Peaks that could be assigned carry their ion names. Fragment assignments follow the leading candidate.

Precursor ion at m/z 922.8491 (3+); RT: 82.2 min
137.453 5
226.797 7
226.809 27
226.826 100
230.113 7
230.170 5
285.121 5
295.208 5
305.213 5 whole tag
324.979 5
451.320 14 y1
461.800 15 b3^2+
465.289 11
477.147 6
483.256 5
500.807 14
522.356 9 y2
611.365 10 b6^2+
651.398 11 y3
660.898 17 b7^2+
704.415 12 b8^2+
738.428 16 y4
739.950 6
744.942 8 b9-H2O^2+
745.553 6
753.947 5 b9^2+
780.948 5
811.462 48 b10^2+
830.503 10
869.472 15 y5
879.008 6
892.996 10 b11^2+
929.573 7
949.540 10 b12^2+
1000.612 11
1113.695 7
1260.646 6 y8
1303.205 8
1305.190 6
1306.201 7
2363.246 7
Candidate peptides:
1) (+304.21)-NAK(+304.21)PAMVSVDYLMSEAK(+304.21) | 99%
Modified residues: a TMTpro tag on the N-terminus, a TMTpro tag on K3 and a TMTpro tag on K17
Calculated monoisotopic mass: 2765.5277 Da
Bonds covered: 12 of 16
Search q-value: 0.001
Source protein: Porin (Bd0459, Q6MQK7)
Protein positions: 231-247
Neutral mass: 2765.525 Da
Order taken from the database: N1-K3, P4-M6

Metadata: Cleaved with trypsin. Acquisition instrument: Orbitrap Fusion Lumos.